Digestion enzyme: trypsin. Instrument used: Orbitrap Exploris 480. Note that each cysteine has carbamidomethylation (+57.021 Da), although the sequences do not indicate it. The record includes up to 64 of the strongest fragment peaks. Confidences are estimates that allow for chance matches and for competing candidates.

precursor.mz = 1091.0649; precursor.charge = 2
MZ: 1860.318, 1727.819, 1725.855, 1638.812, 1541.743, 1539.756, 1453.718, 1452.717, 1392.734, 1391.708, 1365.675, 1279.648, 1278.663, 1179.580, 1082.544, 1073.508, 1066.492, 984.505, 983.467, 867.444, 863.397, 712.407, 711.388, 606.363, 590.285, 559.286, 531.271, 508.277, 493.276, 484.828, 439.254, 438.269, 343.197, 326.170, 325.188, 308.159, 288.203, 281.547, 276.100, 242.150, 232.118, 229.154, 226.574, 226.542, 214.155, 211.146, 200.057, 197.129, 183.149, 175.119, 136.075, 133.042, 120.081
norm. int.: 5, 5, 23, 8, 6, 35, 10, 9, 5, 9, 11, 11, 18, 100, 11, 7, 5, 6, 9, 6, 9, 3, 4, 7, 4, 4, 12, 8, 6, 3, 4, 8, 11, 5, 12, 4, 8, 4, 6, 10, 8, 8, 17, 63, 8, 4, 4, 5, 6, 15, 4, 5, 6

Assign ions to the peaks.
136.075: immonium Y | 175.119: y1 | 197.129: VP internal | 214.155: a2 | 242.150: b2 | 288.203: y2 | 325.188: b3-H2O | 326.170: b3-NH3 | 343.197: b3 | 438.269: b4-H2O | 439.254: b4-NH3 | 590.285: y10++ | 983.467: y8 | 1082.544: y9 | 1179.580: y10 | 1278.663: y11 | 1365.675: y12 | 1452.717: y13 | 1453.718: y13 M+1 | 1539.756: y14 | 1638.812: y15 | 1725.855: y16

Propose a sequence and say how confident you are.
QLTISVSSSVPVGTYNMEIR
Probability: 99%
Other possibilities: n/a